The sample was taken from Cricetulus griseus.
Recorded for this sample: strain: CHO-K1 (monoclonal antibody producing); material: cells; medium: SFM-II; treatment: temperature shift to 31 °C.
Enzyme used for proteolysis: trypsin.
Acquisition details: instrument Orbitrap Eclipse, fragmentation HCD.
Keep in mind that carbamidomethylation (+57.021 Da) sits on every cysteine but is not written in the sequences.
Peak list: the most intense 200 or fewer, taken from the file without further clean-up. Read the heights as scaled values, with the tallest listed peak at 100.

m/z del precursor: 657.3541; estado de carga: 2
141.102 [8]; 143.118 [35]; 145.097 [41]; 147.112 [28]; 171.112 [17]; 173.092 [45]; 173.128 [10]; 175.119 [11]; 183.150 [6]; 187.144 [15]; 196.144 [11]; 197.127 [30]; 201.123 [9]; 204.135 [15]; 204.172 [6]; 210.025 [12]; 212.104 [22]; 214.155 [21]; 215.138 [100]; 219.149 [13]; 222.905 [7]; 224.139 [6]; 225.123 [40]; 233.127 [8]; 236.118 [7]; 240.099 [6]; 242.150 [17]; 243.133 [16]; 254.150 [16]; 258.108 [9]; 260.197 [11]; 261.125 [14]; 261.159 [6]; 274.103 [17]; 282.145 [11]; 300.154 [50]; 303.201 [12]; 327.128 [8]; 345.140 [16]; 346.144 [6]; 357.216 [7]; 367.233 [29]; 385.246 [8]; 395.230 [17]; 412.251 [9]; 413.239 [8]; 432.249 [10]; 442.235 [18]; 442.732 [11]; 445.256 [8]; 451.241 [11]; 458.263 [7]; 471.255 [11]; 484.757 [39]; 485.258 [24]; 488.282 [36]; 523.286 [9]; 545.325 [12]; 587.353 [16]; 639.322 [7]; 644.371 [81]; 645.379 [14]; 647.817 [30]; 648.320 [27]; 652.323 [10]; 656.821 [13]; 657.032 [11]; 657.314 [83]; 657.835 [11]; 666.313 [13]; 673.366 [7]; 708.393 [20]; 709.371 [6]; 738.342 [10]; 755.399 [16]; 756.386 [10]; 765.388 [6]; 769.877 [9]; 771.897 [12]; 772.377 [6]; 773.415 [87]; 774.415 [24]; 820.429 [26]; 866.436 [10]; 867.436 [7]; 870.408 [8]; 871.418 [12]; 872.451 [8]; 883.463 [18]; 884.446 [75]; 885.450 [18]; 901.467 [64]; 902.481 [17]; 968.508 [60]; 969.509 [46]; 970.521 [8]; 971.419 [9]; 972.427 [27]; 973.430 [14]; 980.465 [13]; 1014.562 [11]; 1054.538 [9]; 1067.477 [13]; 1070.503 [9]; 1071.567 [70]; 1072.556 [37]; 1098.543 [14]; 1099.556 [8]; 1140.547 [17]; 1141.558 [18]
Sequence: ELGLQEGVNNLK
Conf.: 99%
Other contenders: none found
Error: -3.8 ppm | Cleavages seen: 9 of 11 | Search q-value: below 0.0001 | Order not fixed by the main ion series: E1-L2
What each peak is: 143.118 [int LG-CO]; 147.112 [y1]; 171.112 [int LG]; 214.155 [int LQ-CO]; 215.138 [a2]; 225.123 [b2-H2O]; 240.099 [int QE-H2O]; 242.150 [int LQ]; 243.133 [b2]; 258.108 [int QE]; 260.197 [y2]; 282.145 [b3-H2O]; 300.154 [b3]; 357.216 [y3-NH3]; 385.246 [a4]; 395.230 [b4-H2O]; 412.251 [int LGLQ]; 413.239 [b4]; 442.235 [y8-H2O^2+]; 451.241 [y8^2+]; 471.255 [y4-NH3]; 488.282 [y4]; 523.286 [b5-H2O]; 587.353 [y5]; 644.371 [y6]; 645.379 [y6 isotope]; 652.323 [b6-H2O]; 755.399 [y7-H2O]; 756.386 [y7-NH3]; 773.415 [y7]; 774.415 [y7 isotope]; 883.463 [y8-H2O]; 884.446 [y8-NH3]; 885.450 [y8-NH3 isotope]; 901.467 [y8]; 1014.562 [y9]; 1071.567 [y10]
Likely co-fragmented peptide: ATGDPYYLEVGK, 2+, precursor 656.82. Ions: 173.092 [b2]; 204.135 [y2]; 303.201 [y3]; 345.140 [b4]; 545.325 [y5]; 708.393 [y6]; 968.508 [y8]